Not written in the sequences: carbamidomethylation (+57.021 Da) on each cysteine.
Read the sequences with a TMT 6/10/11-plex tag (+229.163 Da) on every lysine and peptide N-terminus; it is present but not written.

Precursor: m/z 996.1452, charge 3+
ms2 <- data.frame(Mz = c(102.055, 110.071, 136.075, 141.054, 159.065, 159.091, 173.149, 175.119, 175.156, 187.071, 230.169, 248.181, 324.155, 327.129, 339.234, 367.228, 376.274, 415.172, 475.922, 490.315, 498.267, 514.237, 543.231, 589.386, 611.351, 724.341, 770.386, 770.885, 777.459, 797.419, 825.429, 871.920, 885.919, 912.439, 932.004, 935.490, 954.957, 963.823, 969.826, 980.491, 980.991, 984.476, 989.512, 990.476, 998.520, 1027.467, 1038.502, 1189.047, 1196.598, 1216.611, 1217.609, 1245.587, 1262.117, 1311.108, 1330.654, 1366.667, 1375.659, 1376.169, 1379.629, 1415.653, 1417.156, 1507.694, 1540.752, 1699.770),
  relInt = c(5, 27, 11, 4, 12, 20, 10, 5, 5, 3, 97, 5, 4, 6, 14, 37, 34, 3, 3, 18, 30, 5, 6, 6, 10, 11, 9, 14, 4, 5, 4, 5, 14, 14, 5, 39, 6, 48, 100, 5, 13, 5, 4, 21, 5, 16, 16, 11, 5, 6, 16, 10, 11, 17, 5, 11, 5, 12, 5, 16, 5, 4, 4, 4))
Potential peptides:
- HMLGEDDYTRPPEPVY(ph)STVNK	confident, 99%
Precursor mass error: -7.1 ppm
Measured neutral mass: 2985.414 Da
Ion assignments:
| m/z | ion |
|---|---|
| 102.055 | imm(E) |
| 110.071 | imm(H) |
| 136.075 | imm(Y) |
| 230.169 | whole tag |
| 324.155 | int PPE |
| 339.234 | a1 |
| 367.228 | b1 |
| 376.274 | y1 |
| 490.315 | y2 |
| 498.267 | b2 |
| 514.237 | b7^2+ |
| 589.386 | y3 |
| 611.351 | b3 |
| 724.341 | b10^2+ |
| 770.386 | y11^2+ |
| 770.885 | y11^2+ isotope |
| 777.459 | y5 |
| 797.419 | b5 |
| 885.919 | b13^2+ |
| 912.439 | b6 |
| 980.491 | y14^2+ |
| 990.476 | parent-17^3+ |
| 1027.467 | b7 |
| 1216.611 | y8 |

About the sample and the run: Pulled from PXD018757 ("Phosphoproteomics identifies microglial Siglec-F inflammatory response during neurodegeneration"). Sampled organism(s): Mus musculus. Conditions of this sample: method: TMT labelled, phosphopeptide enrichment, LC-MS/MS; extract: phosphotyrosine enrichment. Digested with trypsin. The spectra were recorded with HCD fragmentation.